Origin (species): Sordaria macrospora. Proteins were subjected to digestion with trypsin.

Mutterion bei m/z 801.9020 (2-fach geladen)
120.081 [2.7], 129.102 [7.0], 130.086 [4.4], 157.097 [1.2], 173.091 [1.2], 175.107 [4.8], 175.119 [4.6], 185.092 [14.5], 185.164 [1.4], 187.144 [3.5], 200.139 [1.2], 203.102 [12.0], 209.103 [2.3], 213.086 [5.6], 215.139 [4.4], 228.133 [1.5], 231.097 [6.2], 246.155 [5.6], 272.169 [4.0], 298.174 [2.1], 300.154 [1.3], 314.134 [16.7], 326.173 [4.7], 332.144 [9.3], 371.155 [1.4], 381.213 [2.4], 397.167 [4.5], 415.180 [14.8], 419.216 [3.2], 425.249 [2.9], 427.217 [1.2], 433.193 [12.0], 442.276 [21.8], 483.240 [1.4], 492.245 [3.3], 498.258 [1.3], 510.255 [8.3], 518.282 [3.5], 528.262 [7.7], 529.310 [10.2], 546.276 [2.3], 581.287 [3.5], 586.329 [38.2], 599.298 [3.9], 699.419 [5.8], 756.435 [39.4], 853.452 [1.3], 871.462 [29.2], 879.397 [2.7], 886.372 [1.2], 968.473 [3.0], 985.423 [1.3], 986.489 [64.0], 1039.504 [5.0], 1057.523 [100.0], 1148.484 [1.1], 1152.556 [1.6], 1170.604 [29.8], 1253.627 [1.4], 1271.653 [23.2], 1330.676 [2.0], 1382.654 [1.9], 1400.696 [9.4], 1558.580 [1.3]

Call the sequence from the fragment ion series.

The neutral mass calculated from the precursor m/z 801.9020 and charge 2+ is 1601.789 Da.

With water plus a proton (19.018) as the starting point, the y ladder from the C-terminus reads:
y1 175.119: +156.101 = R
y2 246.155: +71.036 = A
y4 442.276: +196.121 = a gap (could be P + V, in either order)
y5 529.310: +87.034 = S
y6 586.329: +57.019 = G
y7 699.419: +113.090 = L/I
y8 756.435: +57.016 = G
y9 871.462: +115.027 = D
y10 986.489: +115.027 = maybe D
y11 1057.523: +71.034 = A
y12 1170.604: +113.081 = L/I
y13 1271.653: +101.049 = T
y14 1400.696: +129.043 = E
Difference between MH+ and the last y ion: 202.10 = maybe T + T

Reading the b ions from the N-terminus, with a proton (1.007) as the start:
b2 203.102: +202.095 = a gap (could be A + M, or T + T, in either order)
b3 332.144: +129.042 = E
b4 433.193: +101.049 = T
b5 546.276: +113.083 = L/I

Result: [202.095 Da]ETLA[115.027 Da]DGLGS[196.121 Da]AR, incomplete where a mass is shown. Each L may be isoleucine.

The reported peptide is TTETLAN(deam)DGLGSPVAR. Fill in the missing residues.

- TT: calculated 202.095, observed 202.095
- N(deam): calculated 115.027, observed 115.027
- PV: calculated 196.121, observed 196.121
Whole peptide: calculated 1601.790 Da, measured 1601.789.

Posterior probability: 0.99
Explained peaks:
m/z 175.11: a2
m/z 175.12: y1
m/z 185.09: b2-H2O
m/z 187.14: internal TL-CO
m/z 203.10: b2
m/z 213.09: internal TE-H2O
m/z 215.14: internal TL
m/z 228.13: internal GLG
m/z 231.10: internal TE
m/z 246.16: y2
m/z 300.15: internal LAN(deam)
m/z 314.13: b3-H2O
m/z 332.14: b3
m/z 415.18: b4-H2O
m/z 425.25: y4-NH3
m/z 433.19: b4
m/z 442.28: y4
m/z 518.28: a5
m/z 528.26: b5-H2O
m/z 529.31: y5
m/z 546.28: b5
m/z 586.33: y6
m/z 599.30: b6-H2O
m/z 699.42: y7
m/z 756.44: y8
m/z 853.45: y9-H2O
m/z 871.46: y9
m/z 886.37: b9-H2O
m/z 968.47: y10-H2O
m/z 986.49: y10
m/z 1057.52: y11
m/z 1170.60: y12
m/z 1271.65: y13
m/z 1400.70: y14